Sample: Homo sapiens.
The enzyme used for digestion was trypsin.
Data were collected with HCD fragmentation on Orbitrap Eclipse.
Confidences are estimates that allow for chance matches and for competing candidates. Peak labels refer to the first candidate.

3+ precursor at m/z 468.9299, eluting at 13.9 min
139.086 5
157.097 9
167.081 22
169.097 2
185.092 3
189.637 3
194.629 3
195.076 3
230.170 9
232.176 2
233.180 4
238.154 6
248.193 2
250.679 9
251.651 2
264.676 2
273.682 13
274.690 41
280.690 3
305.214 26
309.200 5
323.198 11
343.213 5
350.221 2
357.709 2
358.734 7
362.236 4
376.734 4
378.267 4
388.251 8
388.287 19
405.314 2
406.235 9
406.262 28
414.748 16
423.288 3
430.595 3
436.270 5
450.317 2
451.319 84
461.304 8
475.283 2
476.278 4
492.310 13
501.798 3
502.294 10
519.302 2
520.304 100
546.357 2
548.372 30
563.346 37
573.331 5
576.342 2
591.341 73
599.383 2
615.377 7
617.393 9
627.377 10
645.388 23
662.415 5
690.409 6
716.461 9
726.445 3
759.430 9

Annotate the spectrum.
451.319 y1; 548.372 y2; 274.690 y2++; 406.262 b1; 520.304 b2; 591.341 b3; 690.409 b4; 617.393 y3-H3PO4; 309.200 y3-H3PO4++; 716.461 y4-H3PO4; 358.734 y4-H3PO4++; 502.294 b2-H2O; 573.331 b3-H2O; 759.430 b5-H3PO4; 378.267 a1; 492.310 a2; 563.346 a3; 662.415 a4; 436.270 precursor-H3PO4+++; 305.214 whole tag

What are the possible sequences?
1. [+304.2071]-TNAVS[+79.9663]PK[+304.2071]: 99%

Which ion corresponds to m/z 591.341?
m/z 591.341 = b3; the first 3 residues (TNA), charge 1+.

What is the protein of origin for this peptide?
Dynamin-binding protein (DNMBP, Q6XZF7), residues 655 to 661.